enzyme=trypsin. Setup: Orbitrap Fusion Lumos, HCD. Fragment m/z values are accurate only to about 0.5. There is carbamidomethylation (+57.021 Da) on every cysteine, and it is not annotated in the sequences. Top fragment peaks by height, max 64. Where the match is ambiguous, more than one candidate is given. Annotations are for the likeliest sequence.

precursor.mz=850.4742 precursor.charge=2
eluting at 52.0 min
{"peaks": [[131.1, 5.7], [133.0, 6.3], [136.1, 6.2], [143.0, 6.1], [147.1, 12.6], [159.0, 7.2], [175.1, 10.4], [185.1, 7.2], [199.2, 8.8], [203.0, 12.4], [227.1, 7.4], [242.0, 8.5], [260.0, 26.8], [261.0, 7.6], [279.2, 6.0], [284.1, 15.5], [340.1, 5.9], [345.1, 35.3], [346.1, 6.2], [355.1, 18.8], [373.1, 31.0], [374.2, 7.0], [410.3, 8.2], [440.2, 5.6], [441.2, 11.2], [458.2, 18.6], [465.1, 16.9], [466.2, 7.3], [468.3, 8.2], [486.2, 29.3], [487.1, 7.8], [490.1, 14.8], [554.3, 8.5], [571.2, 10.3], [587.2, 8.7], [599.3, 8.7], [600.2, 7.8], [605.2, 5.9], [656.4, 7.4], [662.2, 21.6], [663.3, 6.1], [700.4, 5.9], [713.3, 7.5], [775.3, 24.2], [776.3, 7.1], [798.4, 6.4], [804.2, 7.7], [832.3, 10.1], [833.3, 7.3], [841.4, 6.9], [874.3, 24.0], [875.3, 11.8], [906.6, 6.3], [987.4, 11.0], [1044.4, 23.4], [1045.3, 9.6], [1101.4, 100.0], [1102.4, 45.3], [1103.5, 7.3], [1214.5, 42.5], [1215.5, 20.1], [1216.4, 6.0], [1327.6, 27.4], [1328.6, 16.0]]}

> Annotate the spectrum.
| m/z | ion |
|---|---|
| 490.1 | y4 |
| 605.2 | y5 |
| 662.2 | y6 |
| 775.3 | y7 |
| 874.3 | y8 |
| 987.4 | y9 |
| 1044.4 | y10 |
| 1101.4 | y11 |
| 1214.5 | y12 |
| 1327.6 | y13 |
| 203.0 | b2 |
| 260.0 | b3 |
| 373.1 | b4 |
| 486.2 | b5 |
| 599.3 | b6 |
| 656.4 | b7 |
| 713.3 | b8 |
| 587.2 | y5-H2O |
| 185.1 | b2-H2O |
| 242.0 | b3-H2O |
| 355.1 | b4-H2O |
| 468.3 | b5-H2O |
| 345.1 | a4 |
| 458.2 | a5 |
| 571.2 | a6 |
| 798.4 | a9 |
| 175.1 | y1 or a2 |
| 841.4 | p-H2O++ |
| 374.2 | b4 M+1 |
| 487.1 | b5 M+1 |
| 663.3 | y6 M+1 |
| 776.3 | y7 M+1 |
| 875.3 | y8 M+1 |
| 1045.3 | y10 M+1 |
| 1102.4 | y11 M+1 |
| 1215.5 | y12 M+1 |
| 1328.6 | y13 M+1 |

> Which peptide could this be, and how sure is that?
MAGILIGGLVLGDLSDR [0.99]

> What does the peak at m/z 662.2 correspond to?
For m/z 662.2, the assignment is y6: the last 6 residues (GDLSDR), charge 1+.

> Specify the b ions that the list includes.
b2, b3, b4, b5, b6, b7 and b8.

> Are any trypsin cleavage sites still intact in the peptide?
It has none.

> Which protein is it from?
Organic anion transporter 3 (SLC22A8, Q8TCC7), residues 130 to 146.